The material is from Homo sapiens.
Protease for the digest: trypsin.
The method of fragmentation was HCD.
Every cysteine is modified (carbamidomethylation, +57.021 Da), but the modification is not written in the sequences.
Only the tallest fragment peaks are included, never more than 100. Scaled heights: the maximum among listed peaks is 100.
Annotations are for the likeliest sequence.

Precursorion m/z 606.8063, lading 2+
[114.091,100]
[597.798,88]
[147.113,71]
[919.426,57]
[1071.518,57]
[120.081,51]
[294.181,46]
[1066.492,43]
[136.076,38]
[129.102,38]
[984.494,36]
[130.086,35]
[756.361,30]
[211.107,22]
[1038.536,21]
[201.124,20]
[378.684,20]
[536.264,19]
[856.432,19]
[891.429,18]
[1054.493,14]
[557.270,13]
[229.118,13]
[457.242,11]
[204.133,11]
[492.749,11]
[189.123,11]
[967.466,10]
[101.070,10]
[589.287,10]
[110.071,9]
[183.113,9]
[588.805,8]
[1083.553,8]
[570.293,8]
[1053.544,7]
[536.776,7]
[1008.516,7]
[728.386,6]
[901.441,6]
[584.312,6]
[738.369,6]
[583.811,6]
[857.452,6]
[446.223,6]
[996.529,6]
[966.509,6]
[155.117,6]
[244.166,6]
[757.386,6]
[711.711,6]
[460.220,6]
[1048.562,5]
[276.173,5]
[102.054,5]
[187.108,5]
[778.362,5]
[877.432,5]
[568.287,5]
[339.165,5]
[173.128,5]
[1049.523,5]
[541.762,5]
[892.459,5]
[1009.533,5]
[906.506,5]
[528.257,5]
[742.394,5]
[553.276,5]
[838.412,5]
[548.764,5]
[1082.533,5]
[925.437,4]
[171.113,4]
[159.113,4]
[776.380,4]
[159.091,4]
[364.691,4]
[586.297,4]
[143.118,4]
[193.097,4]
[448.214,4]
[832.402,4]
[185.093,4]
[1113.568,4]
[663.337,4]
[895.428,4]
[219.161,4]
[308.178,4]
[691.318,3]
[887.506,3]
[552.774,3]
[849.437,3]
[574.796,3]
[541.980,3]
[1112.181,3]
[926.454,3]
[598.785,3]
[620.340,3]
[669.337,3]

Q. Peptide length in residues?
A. 9 residues in total.

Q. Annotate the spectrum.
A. 101.07 is imm. Q; 102.05 is imm. E; 114.09 is a1; 120.08 is imm. F; 129.10 is y1-H2O; 130.09 is y1-NH3; 136.08 is imm. Y; 147.11 is y1; 201.12 is a2; 211.11 is b2-H2O; 229.12 is b2; 294.18 is y2; 339.17 is b3-H2O; 378.68 is b6 2+; 457.24 is y3; 460.22 is b7 2+; 492.75 is y7 2+; 536.26 is y8 2+; 597.80 is prec-H2O 2+; 742.39 is y5; 756.36 is b6; 838.41 is y6-H2O; 856.43 is y6; 891.43 is a7; 919.43 is b7; 967.47 is y7-NH3; 984.49 is y7; 1054.49 is y8-NH3; 1066.49 is b8; 1071.52 is y8

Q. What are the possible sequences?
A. (+42.01)-VSQNREYFK
Assignment confidence: very strong
Alternative assignments: none close

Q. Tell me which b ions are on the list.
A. b2, b6, b7 and b8.

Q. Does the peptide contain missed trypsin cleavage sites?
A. missed=1; after R5.